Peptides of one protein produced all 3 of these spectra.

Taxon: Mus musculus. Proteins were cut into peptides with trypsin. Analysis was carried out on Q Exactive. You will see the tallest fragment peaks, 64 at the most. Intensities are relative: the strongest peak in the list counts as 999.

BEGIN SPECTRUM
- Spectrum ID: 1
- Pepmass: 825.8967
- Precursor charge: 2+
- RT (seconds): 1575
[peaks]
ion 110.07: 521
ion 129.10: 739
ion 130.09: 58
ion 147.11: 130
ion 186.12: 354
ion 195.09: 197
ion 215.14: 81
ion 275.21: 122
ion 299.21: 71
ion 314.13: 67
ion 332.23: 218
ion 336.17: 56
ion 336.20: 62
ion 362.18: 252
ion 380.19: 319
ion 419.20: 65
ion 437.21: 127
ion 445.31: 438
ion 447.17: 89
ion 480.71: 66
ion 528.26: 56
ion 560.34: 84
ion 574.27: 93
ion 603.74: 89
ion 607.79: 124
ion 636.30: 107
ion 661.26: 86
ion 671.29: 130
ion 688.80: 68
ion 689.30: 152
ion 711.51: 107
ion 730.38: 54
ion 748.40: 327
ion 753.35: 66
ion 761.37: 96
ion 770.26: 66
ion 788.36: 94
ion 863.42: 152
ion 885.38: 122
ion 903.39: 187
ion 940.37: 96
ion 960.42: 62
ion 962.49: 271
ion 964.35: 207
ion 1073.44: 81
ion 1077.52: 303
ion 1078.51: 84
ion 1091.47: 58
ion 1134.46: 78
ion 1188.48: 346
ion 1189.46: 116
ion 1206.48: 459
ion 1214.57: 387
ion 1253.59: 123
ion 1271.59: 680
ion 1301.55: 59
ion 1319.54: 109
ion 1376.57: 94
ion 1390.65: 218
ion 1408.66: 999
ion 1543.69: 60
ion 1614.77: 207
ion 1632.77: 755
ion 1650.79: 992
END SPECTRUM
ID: EIHGHDVDGMDLGKK
Confidence in the match: confident, 99%
Fragment ions: y1 = 147.11 | y2 = 275.21 | y3 = 332.23 | y4 = 445.31 | y5 = 560.34 | y7 = 748.40 | y8 = 863.42 | y9 = 962.49 | y10 = 1077.52 | y11 = 1214.57 | y11²⁺ = 607.79 | y12 = 1271.59 | y12²⁺ = 636.30 | y13 = 1408.66 | y14²⁺ = 761.37 | b3 = 380.19 | b4 = 437.21 | b5 = 574.27 | b6 = 689.30 | b7 = 788.36 | b8 = 903.39 | b9 = 960.42 | b9²⁺ = 480.71 | b10 = 1091.47 | b11 = 1206.48 | b11²⁺ = 603.74 | b13 = 1376.57 | b13²⁺ = 688.80 | y1-H2O = 129.10 | y1-NH3 = 130.09 | y7-H2O = 730.38 | y12-H2O = 1253.59 | y13-H2O = 1390.65 | b3-H2O = 362.18 | b4-H2O = 419.20 | b6-H2O = 671.29 | b8-H2O = 885.38 | b10-H2O = 1073.44 | b11-H2O = 1188.48 | b12-H2O = 1301.55 | a2 = 215.14 | p = 1650.79 | internal GK = 186.12 | internal HG = 195.09 | internal LGK = 299.21 | internal HGHD = 447.17 | imm. H = 110.07

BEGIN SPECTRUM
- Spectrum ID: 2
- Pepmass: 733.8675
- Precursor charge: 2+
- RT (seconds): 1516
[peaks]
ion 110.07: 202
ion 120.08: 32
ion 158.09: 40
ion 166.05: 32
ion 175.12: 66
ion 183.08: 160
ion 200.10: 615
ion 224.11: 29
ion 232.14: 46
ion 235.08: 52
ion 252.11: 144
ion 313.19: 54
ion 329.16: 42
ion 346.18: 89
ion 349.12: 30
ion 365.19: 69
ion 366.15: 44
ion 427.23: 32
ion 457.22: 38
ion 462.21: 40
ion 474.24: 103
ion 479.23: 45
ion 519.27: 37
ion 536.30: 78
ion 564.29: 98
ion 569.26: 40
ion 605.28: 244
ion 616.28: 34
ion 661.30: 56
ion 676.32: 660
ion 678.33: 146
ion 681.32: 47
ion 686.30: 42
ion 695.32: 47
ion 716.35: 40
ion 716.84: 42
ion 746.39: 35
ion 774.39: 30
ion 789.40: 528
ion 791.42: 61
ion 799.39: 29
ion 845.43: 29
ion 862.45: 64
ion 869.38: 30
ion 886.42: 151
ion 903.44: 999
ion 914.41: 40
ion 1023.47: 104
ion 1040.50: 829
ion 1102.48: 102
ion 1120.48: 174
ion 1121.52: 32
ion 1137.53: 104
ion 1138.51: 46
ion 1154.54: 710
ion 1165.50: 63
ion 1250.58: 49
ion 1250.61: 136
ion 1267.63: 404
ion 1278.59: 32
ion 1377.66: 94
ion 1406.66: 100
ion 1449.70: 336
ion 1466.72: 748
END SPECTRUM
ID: AQINHNIAMQNGR
Confidence in the match: confident, 99%
Fragment ions: y1 = 175.12 | y2 = 232.14 | y3 = 346.18 | y4 = 474.24 | y5 = 605.28 | y6 = 676.32 | y7 = 789.40 | y8 = 903.44 | y9 = 1040.50 | y10 = 1154.54 | y11 = 1267.63 | b2 = 200.10 | b3 = 313.19 | b4 = 427.23 | b5 = 564.29 | b6 = 678.33 | b7 = 791.42 | b8 = 862.45 | y1-NH3 = 158.09 | y3-NH3 = 329.16 | y4-NH3 = 457.22 | y8-NH3 = 886.42 | y9-NH3 = 1023.47 | y10-NH3 = 1137.53 | y10-NH3²⁺ = 569.26 | y11-NH3 = 1250.61 | b2-NH3 = 183.08 | b6-NH3 = 661.30 | b7-NH3 = 774.39 | b8-NH3 = 845.43 | a5 = 536.30 | p = 1466.72 | internal NH-CO = 224.11 | internal NH = 252.11 | internal INH = 365.19 | internal NHN = 366.15 | internal INHN = 479.23 | imm. H = 110.07

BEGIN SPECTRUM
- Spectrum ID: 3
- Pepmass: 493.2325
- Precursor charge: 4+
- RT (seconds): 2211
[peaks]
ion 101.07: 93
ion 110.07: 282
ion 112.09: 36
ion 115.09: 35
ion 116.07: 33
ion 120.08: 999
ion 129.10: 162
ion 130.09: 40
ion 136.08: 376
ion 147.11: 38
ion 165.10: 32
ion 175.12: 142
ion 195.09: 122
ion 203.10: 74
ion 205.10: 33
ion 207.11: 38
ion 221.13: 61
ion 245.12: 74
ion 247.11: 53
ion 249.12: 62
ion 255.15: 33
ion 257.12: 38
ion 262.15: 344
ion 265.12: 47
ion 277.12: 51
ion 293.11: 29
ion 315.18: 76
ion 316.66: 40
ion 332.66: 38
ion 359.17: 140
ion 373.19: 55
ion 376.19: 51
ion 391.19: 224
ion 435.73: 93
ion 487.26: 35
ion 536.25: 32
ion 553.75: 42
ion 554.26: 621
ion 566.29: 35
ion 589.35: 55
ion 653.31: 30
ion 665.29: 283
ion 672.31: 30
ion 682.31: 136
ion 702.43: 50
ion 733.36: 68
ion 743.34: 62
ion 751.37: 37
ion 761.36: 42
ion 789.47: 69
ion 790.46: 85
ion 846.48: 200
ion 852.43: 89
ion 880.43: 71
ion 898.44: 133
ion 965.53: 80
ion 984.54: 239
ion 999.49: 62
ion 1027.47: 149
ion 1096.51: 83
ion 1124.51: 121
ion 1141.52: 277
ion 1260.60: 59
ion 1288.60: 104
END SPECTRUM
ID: RSDKYTFENFQYESR
Confidence in the match: confident, 99%
Fragment ions: y1 = 175.12 | y2 = 262.15 | y3 = 391.19 | y4 = 554.26 | y5 = 682.31 | b3 = 359.17 | b4 = 487.26 | b6 = 751.37 | b6²⁺ = 376.19 | b7 = 898.44 | b8 = 1027.47 | b9 = 1141.52 | b10 = 1288.60 | y2-NH3 = 245.12 | y3-H2O = 373.19 | y4-H2O = 536.25 | y5-NH3 = 665.29 | y5-H2O²⁺ = 332.66 | b5-H2O²⁺ = 316.66 | b6-H2O = 733.36 | b7-H2O = 880.43 | b9-NH3 = 1124.51 | a8 = 999.49 | a10 = 1260.60 | internal TF-CO = 221.13 | internal YT-H2O = 247.11 | internal TF = 249.12 | internal YT = 265.12 | internal FE = 277.12 | internal YE = 293.11 | imm. Q = 101.07 | imm. R-NH3 = 112.09 | imm. F = 120.08 | imm. Y = 136.08

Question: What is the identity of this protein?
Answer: Myozenin-2 (Myoz2, Q9JJW5).

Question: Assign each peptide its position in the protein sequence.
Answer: EIHGHDVDGMDLGKK (21-35), RSDKYTFENFQYESR (64-78), AQINHNIAMQNGR (79-91).

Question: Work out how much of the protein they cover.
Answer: 43 of 264 residues (16%).